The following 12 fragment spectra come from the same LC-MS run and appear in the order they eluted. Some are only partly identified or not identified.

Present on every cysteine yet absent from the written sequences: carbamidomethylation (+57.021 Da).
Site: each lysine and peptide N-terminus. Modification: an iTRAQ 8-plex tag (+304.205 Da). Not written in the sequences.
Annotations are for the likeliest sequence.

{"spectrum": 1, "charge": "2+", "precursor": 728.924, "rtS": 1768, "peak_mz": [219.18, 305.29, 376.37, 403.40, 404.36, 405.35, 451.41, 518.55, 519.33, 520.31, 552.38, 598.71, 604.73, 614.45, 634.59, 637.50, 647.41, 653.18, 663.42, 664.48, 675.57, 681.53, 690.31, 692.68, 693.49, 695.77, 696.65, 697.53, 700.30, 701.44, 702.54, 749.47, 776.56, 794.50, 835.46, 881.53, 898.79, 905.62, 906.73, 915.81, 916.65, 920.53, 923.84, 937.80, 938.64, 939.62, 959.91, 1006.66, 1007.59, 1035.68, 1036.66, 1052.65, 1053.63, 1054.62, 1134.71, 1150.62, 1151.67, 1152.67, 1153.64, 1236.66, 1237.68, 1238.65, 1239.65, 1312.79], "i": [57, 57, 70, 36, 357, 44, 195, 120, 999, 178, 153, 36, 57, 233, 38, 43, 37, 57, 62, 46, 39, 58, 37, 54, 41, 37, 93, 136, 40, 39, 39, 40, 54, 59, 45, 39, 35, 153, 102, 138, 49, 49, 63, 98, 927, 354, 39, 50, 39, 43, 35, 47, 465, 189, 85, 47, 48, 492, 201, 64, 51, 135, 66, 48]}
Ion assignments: 451.41 -> y_1, 552.38 -> y_2, 681.53 -> y_3, 794.50 -> y_4, 881.53 -> y_5, 938.64 -> y_6, 1053.63 -> y_7, 404.36 -> b_1, 519.33 -> b_2, 905.62 -> b_6, 1006.66 -> b_7, 920.53 -> y_6-H2O, 1035.68 -> y_7-H2O, 518.55 -> y_7-H2O²⁺, 376.37 -> a_1, 405.35 -> b_1 iso1, 520.31 -> b_2 iso1, 906.73 -> b_6 iso1, 939.62 -> y_6 iso1, 1007.59 -> b_7 iso1, 1054.62 -> y_7 iso1
Likeliest peptide: VN(+0.98)GSLETK - near certain, 99%
Share of listed intensity explained: 59%

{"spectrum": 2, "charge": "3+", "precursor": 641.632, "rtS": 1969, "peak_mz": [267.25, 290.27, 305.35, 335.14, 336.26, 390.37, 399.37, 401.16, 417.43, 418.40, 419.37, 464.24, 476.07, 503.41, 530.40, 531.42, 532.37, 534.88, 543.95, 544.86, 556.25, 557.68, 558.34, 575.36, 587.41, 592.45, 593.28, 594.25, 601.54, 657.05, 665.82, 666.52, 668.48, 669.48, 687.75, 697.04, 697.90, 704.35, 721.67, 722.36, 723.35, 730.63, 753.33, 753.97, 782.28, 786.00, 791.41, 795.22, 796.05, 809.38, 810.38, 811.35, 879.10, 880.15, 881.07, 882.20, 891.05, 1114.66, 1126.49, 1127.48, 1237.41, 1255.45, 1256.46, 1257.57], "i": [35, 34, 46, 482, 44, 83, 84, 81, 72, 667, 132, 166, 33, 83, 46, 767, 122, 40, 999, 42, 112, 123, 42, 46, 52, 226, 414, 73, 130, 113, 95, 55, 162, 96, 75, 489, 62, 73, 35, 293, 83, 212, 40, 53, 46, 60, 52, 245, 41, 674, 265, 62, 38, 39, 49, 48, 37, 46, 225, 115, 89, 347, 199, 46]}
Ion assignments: 335.14 -> y_2, 464.24 -> y_3, 593.28 -> y_4, 722.36 -> y_5, 809.38 -> y_6, 1126.49 -> y_9, 1255.45 -> y_10, 697.04 -> y_11²⁺, 753.33 -> y_12²⁺, 418.40 -> b_1, 531.42 -> b_2, 668.48 -> b_3, 399.37 -> b_4²⁺, 1114.66 -> b_7, 557.68 -> b_7²⁺, 601.54 -> b_8²⁺, 665.82 -> b_9²⁺, 730.63 -> b_10²⁺, 795.22 -> b_11²⁺, 575.36 -> y_4-H2O, 704.35 -> y_5-H2O, 687.75 -> y_11-H2O²⁺, 592.45 -> b_8-H2O²⁺, 657.05 -> b_9-H2O²⁺, 786.00 -> b_11-H2O²⁺, 390.37 -> a_1, 503.41 -> a_2, 419.37 -> b_1 iso1, 532.37 -> b_2 iso1, 594.25 -> y_4 iso1, 723.35 -> y_5 iso1, 810.38 -> y_6 iso1, 1127.48 -> y_9 iso1, 1256.46 -> y_10 iso1
Likeliest peptide: IIHED(-18.01)GYSEEECR - likely, 80% / IIHE(-18.01)DGYSEEECR - long shot, 5%
Positional isomers that this scan does not fully resolve.

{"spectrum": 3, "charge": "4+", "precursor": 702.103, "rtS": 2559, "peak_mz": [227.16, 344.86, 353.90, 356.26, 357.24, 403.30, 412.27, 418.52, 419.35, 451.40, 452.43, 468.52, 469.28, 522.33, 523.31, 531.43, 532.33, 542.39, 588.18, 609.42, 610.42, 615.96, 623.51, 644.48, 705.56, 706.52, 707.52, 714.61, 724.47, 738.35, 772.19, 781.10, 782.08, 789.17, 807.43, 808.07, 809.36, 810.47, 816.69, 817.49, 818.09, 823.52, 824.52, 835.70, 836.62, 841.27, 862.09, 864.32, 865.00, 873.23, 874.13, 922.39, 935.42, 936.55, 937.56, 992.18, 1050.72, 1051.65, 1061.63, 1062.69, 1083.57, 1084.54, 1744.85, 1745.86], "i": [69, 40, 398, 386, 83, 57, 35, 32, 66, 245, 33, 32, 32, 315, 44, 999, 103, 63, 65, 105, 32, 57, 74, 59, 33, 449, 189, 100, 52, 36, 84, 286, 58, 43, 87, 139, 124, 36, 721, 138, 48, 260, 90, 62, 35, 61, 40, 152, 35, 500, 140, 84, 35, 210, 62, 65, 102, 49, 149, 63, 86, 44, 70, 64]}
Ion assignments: 451.40 -> y_1, 522.33 -> y_2, 609.42 -> y_3, 706.52 -> y_4, 353.90 -> y_4²⁺, 418.52 -> y_5²⁺, 1061.63 -> y_7, 531.43 -> y_7²⁺, 935.42 -> y_15²⁺, 992.18 -> y_16²⁺, 419.35 -> b_1, 724.47 -> b_4, 823.52 -> b_5, 412.27 -> b_5²⁺, 936.55 -> b_6, 781.10 -> b_12²⁺, 816.69 -> b_13²⁺, 1744.85 -> b_14, 873.23 -> b_14²⁺, 1050.72 -> b_17²⁺, 714.61 -> b_11-H2O²⁺, 772.19 -> b_12-H2O²⁺, 807.43 -> b_13-H2O²⁺, 452.43 -> y_1 iso1, 523.31 -> y_2 iso1, 610.42 -> y_3 iso1, 707.52 -> y_4 iso1, 824.52 -> b_5 iso1, 937.56 -> b_6 iso1, 1062.69 -> y_7 iso1, 1745.86 -> b_14 iso1
Likeliest peptide: NGM(+15.99)TVLMM(+31.99)GSADALPEEPSAK - toss-up, 45% / NGM(+15.99)TVLM(+31.99)MGSADALPEEPSAK - toss-up, 40%
Positional isomers that this scan does not fully resolve.

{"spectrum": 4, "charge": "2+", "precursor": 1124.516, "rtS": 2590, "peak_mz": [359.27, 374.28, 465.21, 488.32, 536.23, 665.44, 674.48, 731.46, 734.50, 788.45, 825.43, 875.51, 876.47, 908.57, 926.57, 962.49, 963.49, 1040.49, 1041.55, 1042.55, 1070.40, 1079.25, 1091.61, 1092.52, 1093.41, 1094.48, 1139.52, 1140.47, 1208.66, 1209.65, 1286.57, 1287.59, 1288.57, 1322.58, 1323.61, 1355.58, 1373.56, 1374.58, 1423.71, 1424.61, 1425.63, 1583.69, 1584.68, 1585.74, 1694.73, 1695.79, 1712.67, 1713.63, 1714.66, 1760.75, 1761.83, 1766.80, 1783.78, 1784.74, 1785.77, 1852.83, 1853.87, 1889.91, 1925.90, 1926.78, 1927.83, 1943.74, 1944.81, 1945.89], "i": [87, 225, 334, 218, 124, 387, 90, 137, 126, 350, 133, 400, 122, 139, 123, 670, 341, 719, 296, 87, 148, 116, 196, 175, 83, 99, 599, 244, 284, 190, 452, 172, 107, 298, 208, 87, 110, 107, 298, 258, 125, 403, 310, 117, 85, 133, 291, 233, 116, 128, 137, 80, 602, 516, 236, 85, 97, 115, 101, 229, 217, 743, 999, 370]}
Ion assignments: 359.27 -> y_3, 488.32 -> y_4, 674.48 -> y_6, 731.46 -> y_7, 788.45 -> y_8, 875.51 -> y_9, 962.49 -> y_10, 1208.66 -> y_12, 1322.58 -> y_13, 1423.71 -> y_14, 1583.69 -> y_15, 1712.67 -> y_16, 1783.78 -> y_17, 465.21 -> b_1, 536.23 -> b_2, 665.44 -> b_3, 825.43 -> b_4, 926.57 -> b_5, 1040.49 -> b_6, 1139.52 -> b_7, 1286.57 -> b_8, 1373.56 -> b_9, 1760.75 -> b_14, 1889.91 -> b_15, 1091.61 -> y_11-H2O, 1694.73 -> y_16-H2O, 1695.79 -> y_16-NH3, 1766.80 -> y_17-NH3, 1355.58 -> b_9-H2O, 876.47 -> y_9 iso1, 963.49 -> y_10 iso1, 1041.55 -> b_6 iso1, 1140.47 -> b_7 iso1, 1209.65 -> y_12 iso1, 1287.59 -> b_8 iso1, 1323.61 -> y_13 iso1, 1374.58 -> b_9 iso1, 1424.61 -> y_14 iso1, 1584.68 -> y_15 iso1, 1713.63 -> y_16 iso1, 1761.83 -> b_14 iso1, 1784.74 -> y_17 iso1
Likeliest peptide: CAECTNVFSSGGGEELAR - near certain, 99%
Share of listed intensity explained: 70%
Specificity: one end was not made by the enzyme

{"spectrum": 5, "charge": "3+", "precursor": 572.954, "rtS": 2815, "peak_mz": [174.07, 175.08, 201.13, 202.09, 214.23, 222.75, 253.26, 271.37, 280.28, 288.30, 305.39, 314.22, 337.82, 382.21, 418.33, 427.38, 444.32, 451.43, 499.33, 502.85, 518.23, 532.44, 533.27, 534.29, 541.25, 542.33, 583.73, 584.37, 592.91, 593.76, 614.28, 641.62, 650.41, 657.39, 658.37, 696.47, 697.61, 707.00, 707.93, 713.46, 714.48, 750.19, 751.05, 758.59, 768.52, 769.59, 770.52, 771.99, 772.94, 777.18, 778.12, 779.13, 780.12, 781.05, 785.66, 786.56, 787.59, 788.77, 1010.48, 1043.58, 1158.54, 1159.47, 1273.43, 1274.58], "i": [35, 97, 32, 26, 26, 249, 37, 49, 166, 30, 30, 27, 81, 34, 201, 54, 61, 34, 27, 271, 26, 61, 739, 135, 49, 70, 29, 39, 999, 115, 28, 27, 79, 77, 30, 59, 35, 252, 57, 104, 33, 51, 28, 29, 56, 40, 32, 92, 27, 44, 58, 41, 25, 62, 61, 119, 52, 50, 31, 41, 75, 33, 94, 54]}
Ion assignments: 175.08 -> y_1, 444.32 -> y_3, 222.75 -> y_3²⁺, 280.28 -> y_4²⁺, 337.82 -> y_5²⁺, 592.91 -> y_8²⁺, 650.41 -> y_9²⁺, 418.33 -> b_1, 533.27 -> b_2, 696.47 -> b_3, 1043.58 -> b_5, 1158.54 -> b_6, 1273.43 -> b_7, 771.99 -> b_9²⁺, 314.22 -> y_2-NH3, 542.33 -> y_4-NH3, 534.29 -> b_2 iso1, 1159.47 -> b_6 iso1, 1274.58 -> b_7 iso1
Likeliest peptide: LDYW(+31.99)EDDLRR - very likely, 90%
Share of listed intensity explained: 58%

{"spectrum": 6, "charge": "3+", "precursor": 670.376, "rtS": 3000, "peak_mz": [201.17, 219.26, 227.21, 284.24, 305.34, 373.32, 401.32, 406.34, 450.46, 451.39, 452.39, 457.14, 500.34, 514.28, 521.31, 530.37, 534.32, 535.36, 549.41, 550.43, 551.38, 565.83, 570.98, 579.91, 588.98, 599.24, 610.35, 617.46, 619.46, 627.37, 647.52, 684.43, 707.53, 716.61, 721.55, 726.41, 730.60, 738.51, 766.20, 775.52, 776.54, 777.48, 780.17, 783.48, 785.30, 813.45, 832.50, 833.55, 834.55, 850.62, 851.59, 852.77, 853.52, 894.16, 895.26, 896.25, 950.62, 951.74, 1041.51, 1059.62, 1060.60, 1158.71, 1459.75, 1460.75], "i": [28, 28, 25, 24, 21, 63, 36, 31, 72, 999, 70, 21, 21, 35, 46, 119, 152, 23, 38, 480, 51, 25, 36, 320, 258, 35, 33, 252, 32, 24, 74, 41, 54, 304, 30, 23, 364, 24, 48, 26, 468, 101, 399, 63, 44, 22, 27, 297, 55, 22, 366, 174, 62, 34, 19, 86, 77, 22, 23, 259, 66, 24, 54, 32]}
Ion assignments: 451.39 -> y_1, 550.43 -> y_2, 851.59 -> y_5, 950.62 -> y_6, 588.98 -> y_8²⁺, 617.46 -> y_9²⁺, 738.51 -> y_11²⁺, 406.34 -> b_1, 534.32 -> b_3, 647.52 -> b_4, 776.54 -> b_5, 833.55 -> b_6, 1059.62 -> b_8, 530.37 -> b_8²⁺, 1158.71 -> b_9, 579.91 -> b_9²⁺, 1459.75 -> b_12, 730.60 -> b_12²⁺, 780.17 -> b_13²⁺, 521.31 -> b_8-H2O²⁺, 570.98 -> b_9-H2O²⁺, 721.55 -> b_12-H2O²⁺, 452.39 -> y_1 iso1, 535.36 -> b_3 iso1, 551.38 -> y_2 iso1, 777.48 -> b_5 iso1, 852.77 -> y_5 iso1, 951.74 -> y_6 iso1, 1060.60 -> b_8 iso1, 1460.75 -> b_12 iso1
Likeliest peptide: TGALEGPEVD(-18.01)GFVK - very likely, 85% / something else - long shot, 15%
Share of listed intensity explained: 79%

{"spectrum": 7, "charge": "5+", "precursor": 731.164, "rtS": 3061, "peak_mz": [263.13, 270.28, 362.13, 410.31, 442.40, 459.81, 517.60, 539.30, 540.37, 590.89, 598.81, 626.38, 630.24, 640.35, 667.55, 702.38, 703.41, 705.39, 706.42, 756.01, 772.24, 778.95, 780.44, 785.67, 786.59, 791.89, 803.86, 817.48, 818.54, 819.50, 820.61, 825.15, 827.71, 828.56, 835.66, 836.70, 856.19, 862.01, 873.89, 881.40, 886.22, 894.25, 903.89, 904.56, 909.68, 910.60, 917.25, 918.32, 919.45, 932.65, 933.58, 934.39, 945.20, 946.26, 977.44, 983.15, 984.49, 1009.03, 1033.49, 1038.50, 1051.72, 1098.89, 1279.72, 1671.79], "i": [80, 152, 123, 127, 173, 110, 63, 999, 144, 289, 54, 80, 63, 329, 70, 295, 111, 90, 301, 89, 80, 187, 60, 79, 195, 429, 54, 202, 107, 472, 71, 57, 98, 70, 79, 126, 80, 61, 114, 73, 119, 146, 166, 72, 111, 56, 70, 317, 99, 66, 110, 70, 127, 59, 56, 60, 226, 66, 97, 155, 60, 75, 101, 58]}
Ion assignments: 442.40 -> y_4, 539.30 -> y_5, 270.28 -> y_5²⁺, 702.38 -> y_6, 817.48 -> y_7, 904.56 -> y_8, 1051.72 -> y_9, 894.25 -> y_15²⁺, 791.89 -> y_18³⁺, 873.89 -> y_20³⁺, 945.20 -> y_22³⁺, 983.15 -> y_23³⁺, 706.42 -> b_5, 819.50 -> b_6, 410.31 -> b_6²⁺, 918.32 -> b_7, 459.81 -> b_7²⁺, 1033.49 -> b_8, 590.89 -> b_9²⁺, 1279.72 -> b_10, 640.35 -> b_10²⁺, 933.58 -> b_13²⁺, 1671.79 -> y_14-H2O, 540.37 -> y_5 iso1, 703.41 -> y_6 iso1, 818.54 -> y_7 iso1, 820.61 -> b_6 iso1, 919.45 -> b_7 iso1
Likeliest peptide: SGDAAIVDM(+15.99)VPGKPM(+31.99)CVESFSDYPPLGR - long shot, 35% / something else - likely, 65%

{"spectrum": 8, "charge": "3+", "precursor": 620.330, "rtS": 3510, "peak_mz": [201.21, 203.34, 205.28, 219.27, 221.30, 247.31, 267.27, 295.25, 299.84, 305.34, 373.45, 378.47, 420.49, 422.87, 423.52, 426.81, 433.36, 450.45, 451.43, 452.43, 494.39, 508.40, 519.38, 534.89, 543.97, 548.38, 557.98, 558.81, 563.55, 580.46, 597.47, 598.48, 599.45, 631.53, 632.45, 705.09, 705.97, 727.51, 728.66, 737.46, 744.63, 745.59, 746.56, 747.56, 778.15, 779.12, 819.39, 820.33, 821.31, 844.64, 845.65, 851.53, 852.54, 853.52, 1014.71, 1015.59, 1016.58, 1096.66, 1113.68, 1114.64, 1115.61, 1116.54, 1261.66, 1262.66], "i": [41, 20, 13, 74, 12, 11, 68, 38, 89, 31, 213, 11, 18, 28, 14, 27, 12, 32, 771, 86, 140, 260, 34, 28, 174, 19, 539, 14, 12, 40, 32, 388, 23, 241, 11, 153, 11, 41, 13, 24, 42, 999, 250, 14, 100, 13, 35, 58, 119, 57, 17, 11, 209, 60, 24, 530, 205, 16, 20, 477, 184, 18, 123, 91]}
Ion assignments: 451.43 -> y_1, 598.48 -> y_2, 299.84 -> y_2²⁺, 745.59 -> y_3, 373.45 -> y_3²⁺, 844.64 -> y_4, 422.87 -> y_4²⁺, 519.38 -> b_2, 737.46 -> b_3, 852.54 -> b_4, 426.81 -> b_4²⁺, 1015.59 -> b_5, 508.40 -> b_5²⁺, 1114.64 -> b_6, 557.98 -> b_6²⁺, 1261.66 -> b_7, 631.53 -> b_7²⁺, 705.09 -> b_8²⁺, 580.46 -> y_2-H2O, 727.51 -> y_3-H2O, 452.43 -> y_1 iso1, 599.45 -> y_2 iso1, 728.66 -> y_3-H2O iso1, 746.56 -> y_3 iso1, 845.65 -> y_4 iso1, 853.52 -> b_4 iso1, 1016.58 -> b_5 iso1, 1115.61 -> b_6 iso1, 1262.66 -> b_7 iso1
Likeliest peptide: DVW(+31.99)DYVFFK - very likely, 90%
Share of listed intensity explained: 83%

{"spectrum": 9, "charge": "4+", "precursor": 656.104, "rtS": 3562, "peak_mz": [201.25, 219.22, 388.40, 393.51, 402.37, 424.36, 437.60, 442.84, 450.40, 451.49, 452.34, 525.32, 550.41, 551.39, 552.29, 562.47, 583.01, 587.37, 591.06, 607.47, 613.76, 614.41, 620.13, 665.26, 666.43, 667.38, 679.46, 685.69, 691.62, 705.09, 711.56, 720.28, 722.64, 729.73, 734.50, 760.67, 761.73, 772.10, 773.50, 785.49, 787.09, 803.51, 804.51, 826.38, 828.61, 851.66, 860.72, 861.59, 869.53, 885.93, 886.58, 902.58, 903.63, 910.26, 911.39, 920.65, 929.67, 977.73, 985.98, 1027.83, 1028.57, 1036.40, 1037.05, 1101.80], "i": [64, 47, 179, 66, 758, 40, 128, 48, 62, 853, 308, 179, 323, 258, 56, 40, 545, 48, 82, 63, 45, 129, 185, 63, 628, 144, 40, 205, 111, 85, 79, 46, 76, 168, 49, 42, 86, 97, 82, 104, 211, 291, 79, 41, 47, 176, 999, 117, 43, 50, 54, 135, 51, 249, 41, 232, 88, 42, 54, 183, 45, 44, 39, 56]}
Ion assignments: 451.49 -> y_1, 550.41 -> y_2, 851.66 -> y_5, 1101.80 -> y_7, 729.73 -> y_10²⁺, 787.09 -> y_11²⁺, 860.72 -> y_12²⁺, 910.26 -> y_13²⁺, 666.43 -> b_3, 803.51 -> b_4, 402.37 -> b_4²⁺, 902.58 -> b_5, 525.32 -> b_6²⁺, 583.01 -> b_7²⁺, 711.56 -> b_9²⁺, 885.93 -> b_12²⁺, 929.67 -> b_13²⁺, 985.98 -> b_14²⁺, 785.49 -> b_4-H2O, 920.65 -> b_13-H2O²⁺, 424.36 -> a_1, 667.38 -> b_3 iso1, 804.51 -> b_4 iso1, 903.63 -> b_5 iso1
Likeliest peptide: FVDHVFDEQVIDSLTVK + a sodium ion in place of a proton (+21.982 Da) (site open) - very likely, 90%

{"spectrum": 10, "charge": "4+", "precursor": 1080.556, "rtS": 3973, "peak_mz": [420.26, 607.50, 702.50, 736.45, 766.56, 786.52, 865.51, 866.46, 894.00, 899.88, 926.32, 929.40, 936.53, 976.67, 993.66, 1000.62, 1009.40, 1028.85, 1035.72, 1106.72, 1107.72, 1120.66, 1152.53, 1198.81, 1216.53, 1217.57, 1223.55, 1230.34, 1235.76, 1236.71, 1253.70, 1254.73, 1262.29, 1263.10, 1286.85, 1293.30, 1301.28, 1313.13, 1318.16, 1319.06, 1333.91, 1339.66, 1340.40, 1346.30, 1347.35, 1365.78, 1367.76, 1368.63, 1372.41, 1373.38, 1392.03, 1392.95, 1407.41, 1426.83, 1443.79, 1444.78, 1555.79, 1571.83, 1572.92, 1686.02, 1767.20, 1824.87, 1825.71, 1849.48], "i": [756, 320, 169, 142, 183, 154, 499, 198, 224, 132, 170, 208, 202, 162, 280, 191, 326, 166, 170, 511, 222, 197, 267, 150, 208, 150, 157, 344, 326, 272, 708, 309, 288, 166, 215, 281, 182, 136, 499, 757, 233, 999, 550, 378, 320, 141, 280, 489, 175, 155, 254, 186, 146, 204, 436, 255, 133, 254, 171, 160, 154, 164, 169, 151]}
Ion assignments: 607.50 -> y_2, 736.45 -> y_3, 865.51 -> y_4, 993.66 -> y_5, 1106.72 -> y_6, 1253.70 -> y_7, 420.26 -> b_1, 929.40 -> b_5, 1000.62 -> b_6, 1216.53 -> b_8, 926.32 -> b_11²⁺, 1262.29 -> b_17²⁺, 1319.06 -> b_18²⁺, 1235.76 -> y_7-H2O, 1767.20 -> y_24-H2O²⁺, 976.67 -> b_12²⁺ or y_5-NH3, 866.46 -> y_4 iso1, 1107.72 -> y_6 iso1, 1217.57 -> b_8 iso1, 1254.73 -> y_7 iso1
Likeliest peptide: DAM(+15.99)QYASESKDTELAEELLQWFLQEEKR at M+3 - toss-up, 60% / DAM(+15.99)QYASESKDTELAEELLQ(+0.98)WFLQEEKR at M+2 - long shot, 35%
The 1 Da shift has two readings: isotope or deamidation.

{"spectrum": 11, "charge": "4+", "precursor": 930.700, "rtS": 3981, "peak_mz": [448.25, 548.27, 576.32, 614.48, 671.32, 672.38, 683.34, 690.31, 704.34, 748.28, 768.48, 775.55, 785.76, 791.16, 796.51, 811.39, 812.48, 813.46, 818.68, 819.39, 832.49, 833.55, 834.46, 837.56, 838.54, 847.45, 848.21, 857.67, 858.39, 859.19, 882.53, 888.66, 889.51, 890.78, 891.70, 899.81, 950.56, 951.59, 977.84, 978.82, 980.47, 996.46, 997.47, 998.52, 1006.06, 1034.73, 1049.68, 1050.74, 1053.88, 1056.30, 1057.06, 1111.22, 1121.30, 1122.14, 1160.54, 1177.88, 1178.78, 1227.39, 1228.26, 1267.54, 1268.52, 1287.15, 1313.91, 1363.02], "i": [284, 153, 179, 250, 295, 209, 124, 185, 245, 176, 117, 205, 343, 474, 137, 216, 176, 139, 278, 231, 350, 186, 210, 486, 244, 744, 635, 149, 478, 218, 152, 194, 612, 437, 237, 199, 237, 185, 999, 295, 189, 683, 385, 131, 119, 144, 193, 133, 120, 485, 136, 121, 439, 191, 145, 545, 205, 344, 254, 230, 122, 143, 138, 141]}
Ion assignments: 683.34 -> y_5, 811.39 -> y_6, 882.53 -> y_7, 996.46 -> y_9, 1267.54 -> y_12, 576.32 -> b_3, 704.34 -> b_4, 775.55 -> b_5, 888.66 -> b_6, 791.16 -> b_13²⁺, 847.45 -> b_14²⁺, 977.84 -> b_16²⁺, 1006.06 -> b_17²⁺, 1121.30 -> b_19²⁺, 1177.88 -> b_20²⁺, 1227.39 -> b_21²⁺, 1363.02 -> b_24²⁺, 548.27 -> y_10²⁺ or a_3, 997.47 -> y_9 iso1, 1268.52 -> y_12 iso1
Likeliest peptide: SALQAIGVEAHQAIM(+15.99)IGDDIVGDVGGAQQCGM(+31.99)R - very likely, 85% / something else - long shot, 15%
Share of listed intensity explained: 38%

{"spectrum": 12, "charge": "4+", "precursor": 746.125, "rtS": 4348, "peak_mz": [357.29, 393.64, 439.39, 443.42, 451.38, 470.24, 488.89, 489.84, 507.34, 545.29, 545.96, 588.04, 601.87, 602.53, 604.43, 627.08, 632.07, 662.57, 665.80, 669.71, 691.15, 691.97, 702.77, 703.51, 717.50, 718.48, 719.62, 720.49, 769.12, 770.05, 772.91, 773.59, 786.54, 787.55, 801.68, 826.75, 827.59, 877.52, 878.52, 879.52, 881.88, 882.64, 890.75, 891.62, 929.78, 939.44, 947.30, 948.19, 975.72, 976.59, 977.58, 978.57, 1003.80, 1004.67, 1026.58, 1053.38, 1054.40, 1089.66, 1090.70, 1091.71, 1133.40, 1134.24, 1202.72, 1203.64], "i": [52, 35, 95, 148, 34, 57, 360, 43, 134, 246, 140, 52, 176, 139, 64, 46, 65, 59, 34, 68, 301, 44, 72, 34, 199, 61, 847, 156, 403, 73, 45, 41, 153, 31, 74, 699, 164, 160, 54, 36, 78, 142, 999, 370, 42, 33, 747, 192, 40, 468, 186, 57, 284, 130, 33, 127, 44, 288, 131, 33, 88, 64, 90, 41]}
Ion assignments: 662.57 -> y_10²⁺, 691.15 -> y_11²⁺, 719.62 -> y_12²⁺, 769.12 -> y_13²⁺, 826.75 -> y_14²⁺, 890.75 -> y_15²⁺, 947.30 -> y_16²⁺, 1003.80 -> y_17²⁺, 1053.38 -> y_18²⁺, 1133.40 -> y_19²⁺, 507.34 -> b_2, 604.43 -> b_3, 717.50 -> b_4, 877.52 -> b_5, 439.39 -> b_5²⁺, 976.59 -> b_6, 488.89 -> b_6²⁺, 1089.66 -> b_7, 1202.72 -> b_8, 601.87 -> b_8²⁺, 801.68 -> b_12²⁺, 718.48 -> b_4 iso1, 878.52 -> b_5 iso1, 977.58 -> b_6 iso1, 1090.70 -> b_7 iso1, 1203.64 -> b_8 iso1
Likeliest peptide: SDPLCVLLQDVGGAW(+31.99)AELCRTER - likely, 70% / something else - long shot, 30%

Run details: The sample material stems from Rattus rattus. Experimental condition: material: INS-1E insulinoma cells; strain: INS-1E. The protein sample was treated with trypsin for digestion. Spectra were acquired by CID fragmentation; the instrument was LTQ Orbitrap Velos. Fragments were measured at unit resolution, so match them within 0.5 m/z.